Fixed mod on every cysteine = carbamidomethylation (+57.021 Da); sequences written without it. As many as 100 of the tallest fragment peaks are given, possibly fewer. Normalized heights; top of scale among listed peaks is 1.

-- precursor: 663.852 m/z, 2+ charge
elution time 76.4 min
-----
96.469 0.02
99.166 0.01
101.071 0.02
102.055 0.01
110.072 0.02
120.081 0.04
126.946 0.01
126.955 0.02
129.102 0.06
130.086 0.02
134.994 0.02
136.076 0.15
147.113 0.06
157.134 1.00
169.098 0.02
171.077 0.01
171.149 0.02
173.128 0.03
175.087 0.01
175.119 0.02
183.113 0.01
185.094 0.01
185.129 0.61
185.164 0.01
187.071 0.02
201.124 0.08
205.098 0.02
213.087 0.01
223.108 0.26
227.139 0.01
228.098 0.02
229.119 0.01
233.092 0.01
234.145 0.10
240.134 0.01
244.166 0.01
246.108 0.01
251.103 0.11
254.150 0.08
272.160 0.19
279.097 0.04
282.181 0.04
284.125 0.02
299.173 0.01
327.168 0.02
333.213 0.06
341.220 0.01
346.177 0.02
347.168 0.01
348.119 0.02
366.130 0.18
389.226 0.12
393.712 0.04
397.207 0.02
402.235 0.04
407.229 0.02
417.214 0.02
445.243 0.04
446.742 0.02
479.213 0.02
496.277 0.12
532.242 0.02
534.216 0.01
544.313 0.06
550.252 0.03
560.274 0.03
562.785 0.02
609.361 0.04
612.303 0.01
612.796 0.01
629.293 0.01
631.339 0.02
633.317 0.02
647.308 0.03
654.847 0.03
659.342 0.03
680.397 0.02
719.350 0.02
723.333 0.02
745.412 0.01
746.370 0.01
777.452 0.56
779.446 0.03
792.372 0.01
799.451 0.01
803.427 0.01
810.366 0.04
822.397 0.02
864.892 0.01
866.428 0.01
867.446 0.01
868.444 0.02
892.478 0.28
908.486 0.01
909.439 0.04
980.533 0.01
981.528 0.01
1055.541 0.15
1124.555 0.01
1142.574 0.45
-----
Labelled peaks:
- 147.113: y1
- 234.145: y2
- 333.213: y3
- 496.277: y4
- 609.361: y5
- 680.397: y6
- 777.452: y7
- 389.226: y7^2
- 892.478: y8
- 446.742: y8^2
- 1055.541: y9
- 1142.574: y10
- 185.129: b2
- 272.160: b3
- 550.252: b5
- 647.308: b6
- 129.102: y1-H2O
- 130.086: y1-NH3
- 1124.555: y10-H2O
- 562.785: y10-H2O^2
- 254.150: b3-H2O
- 417.214: b4-H2O
- 532.242: b5-H2O
- 629.293: b6-H2O
- 157.134: a2
- 244.166: a3
- 654.847: p-H2O^2
- 169.098: int PA
- 173.128: int LS-CO
- 183.113: int LS-H2O
- 201.124: int LS
- 213.087: int DP
- 223.108: int SY-CO
- 233.092: int SY-H2O
- 251.103: int SY
- 279.097: int YD
- 282.181: int PAL
- 284.125: int DPA
- 348.119: int SYD-H2O
- 366.130: int SYD
- 397.207: int DPAL
- 445.243: int PALY
- 479.213: int LSYD
- 544.313: int PALYV
- 136.076: immonium Y
Best match: ALSYDPALYVSK
Reliability: 99%
Chemical formula: C62H95N13O19 | Backbone bonds with an ion: 10 of 11 | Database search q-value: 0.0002 | Source protein: glucuronosyltransferase (WBGene00091933, A0A2A6CZ85) | Residues: 3318-3329 | Taxon: Pristionchus pacificus | Precursor neutral mass: 1325.689 Da | Residues whose order the peaks leave open: A1-L2

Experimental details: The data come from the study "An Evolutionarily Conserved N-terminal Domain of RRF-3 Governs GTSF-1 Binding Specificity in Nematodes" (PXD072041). The study's record names Caenorhabditis briggsae and Pristionchus pacificus. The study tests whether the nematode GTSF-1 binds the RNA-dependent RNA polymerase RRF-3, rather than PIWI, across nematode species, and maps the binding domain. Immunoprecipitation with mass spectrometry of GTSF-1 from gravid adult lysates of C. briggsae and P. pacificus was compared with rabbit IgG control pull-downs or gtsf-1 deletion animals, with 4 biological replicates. Experimental condition: material: whole animals (gravid adults); genotype: wild type; treatment: IgG control (rabbit IgG); time: adult; extract: immunoprecipitation. The sample was digested using trypsin. Spectra from Q Exactive Plus, fragmentation method HCD.